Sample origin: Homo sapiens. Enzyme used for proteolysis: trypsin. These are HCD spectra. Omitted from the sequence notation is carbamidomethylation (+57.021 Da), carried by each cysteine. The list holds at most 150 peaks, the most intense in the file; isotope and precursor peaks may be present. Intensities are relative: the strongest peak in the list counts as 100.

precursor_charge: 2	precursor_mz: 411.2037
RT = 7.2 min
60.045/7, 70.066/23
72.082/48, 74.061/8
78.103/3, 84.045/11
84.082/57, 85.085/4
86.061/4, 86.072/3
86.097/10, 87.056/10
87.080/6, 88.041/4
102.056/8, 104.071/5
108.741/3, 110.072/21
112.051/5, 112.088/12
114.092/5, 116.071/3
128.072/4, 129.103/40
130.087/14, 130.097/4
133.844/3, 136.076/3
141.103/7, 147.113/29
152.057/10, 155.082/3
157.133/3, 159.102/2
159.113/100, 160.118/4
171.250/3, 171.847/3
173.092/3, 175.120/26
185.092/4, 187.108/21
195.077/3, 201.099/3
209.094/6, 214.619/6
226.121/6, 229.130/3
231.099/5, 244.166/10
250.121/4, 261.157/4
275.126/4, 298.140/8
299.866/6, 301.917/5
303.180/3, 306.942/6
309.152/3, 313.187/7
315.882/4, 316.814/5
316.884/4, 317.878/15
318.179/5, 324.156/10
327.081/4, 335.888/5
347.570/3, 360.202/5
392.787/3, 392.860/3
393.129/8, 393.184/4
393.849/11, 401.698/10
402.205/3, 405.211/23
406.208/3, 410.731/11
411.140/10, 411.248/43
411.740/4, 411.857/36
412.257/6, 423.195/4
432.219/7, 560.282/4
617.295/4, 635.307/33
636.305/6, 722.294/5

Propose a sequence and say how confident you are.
{"SVTESGNK": 0.98}

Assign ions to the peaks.
a1 (60.045); imm(V) (72.082); imm(T) (74.061); imm(E-H2O) (84.045); imm(K-NH3) (84.082); imm(K-NH3) 13C (85.085); imm(N) (87.056); imm(E) (102.056); y1-H2O (129.103); y1-NH3 (130.087); y1 (147.113); a2 (159.113); a2 13C (160.118); b2 (187.108); y2 (261.157); y6-H2O 2+ (309.152); y3 (318.179); y4 (405.211); y6-H2O (617.295); y6 (635.307); y6 13C (636.305)

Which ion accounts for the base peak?
You are looking at a2 at m/z 159.113, which corresponds to the first 2 residues (SV), charge 1+, minus CO.

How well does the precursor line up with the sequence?
By calculation the m/z is 411.2036, which means an error of +0.2 ppm.

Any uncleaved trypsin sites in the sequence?
Missed sites: 0.

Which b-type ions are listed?
b2.